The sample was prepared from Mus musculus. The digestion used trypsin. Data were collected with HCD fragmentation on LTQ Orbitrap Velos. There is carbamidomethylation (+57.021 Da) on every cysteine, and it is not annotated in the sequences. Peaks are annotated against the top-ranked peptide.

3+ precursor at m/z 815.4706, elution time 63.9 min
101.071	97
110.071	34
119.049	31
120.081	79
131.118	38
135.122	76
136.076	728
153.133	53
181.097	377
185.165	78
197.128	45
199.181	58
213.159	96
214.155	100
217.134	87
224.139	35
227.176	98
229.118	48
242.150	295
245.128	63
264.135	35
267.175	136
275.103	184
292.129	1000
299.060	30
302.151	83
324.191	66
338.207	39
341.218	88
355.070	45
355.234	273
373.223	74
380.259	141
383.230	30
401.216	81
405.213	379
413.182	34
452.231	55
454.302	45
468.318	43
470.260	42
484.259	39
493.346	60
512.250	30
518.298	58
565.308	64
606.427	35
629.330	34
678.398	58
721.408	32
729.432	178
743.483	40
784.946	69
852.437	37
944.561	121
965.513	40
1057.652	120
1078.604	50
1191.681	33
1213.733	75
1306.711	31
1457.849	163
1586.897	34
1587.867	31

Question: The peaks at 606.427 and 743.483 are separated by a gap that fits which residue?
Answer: For a gap of 137.056, the match is histidine (H), with residue mass 137.059.

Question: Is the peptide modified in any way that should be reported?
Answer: Yes, it carries a heavy SILAC label on K21.

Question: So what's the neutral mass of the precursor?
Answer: 2443.390 Da, i.e. (m/z − 1.00728) × 3.

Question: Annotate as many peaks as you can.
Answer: 153.133 -> y1 +K[Label:13C(6)] | 267.175 -> y2 +N | 380.259 -> y3 +L | 493.346 -> y4 +I | 606.427 -> y5 +L | 743.483 -> y6 +H | 944.561 -> y8 +SN | 1057.652 -> y9 +I | 1213.733 -> y11 +GV | 1457.849 -> y13 +PF | 729.432 -> y13++ | 1586.897 -> y14 +E | 292.129 -> b2 +YQ | 405.213 -> b3 +L | 518.298 -> b4 +L | 1587.867 -> b14 | 135.122 -> y1-H2O | 784.946 -> y14-H2O++ | 275.103 -> b2-NH3 | 629.330 -> b5-NH3 | 264.135 -> a2 | 185.165 -> int(LV-CO) | 199.181 -> int(LL-CO) | 213.159 -> int(LV) | 214.155 -> int(QL-CO) | 217.134 -> int(PF-CO) | 227.176 -> int(LL) | 229.118 -> int(VE) | 242.150 -> int(QL) | 245.128 -> int(PF) | 302.151 -> int(PFG) | 341.218 -> int(QLV) | 355.234 -> int(QLL) | 401.216 -> int(PFGV) | 454.302 -> int(LQLV) | 468.318 -> int(LLQL) | 470.260 -> int(QLVE) | 101.071 -> imm(Q) | 110.071 -> imm(H) | 120.081 -> imm(F) | 136.076 -> imm(Y)

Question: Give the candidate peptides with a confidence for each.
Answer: YQLLQLVEPFGVISNHLILNK[Label:13C(6)], secure, 99%

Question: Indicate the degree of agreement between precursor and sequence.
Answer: The error is -1.4 ppm relative to the theoretical m/z of 815.4718.

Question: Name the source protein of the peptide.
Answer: Matrin-3 (Matr3, Q8K310), residues 413 to 433; it is shared, with other genes numbering 1.

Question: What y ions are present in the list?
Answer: y1, y2, y3, y4, y5, y6, y8, y9, y11, y13 and y14.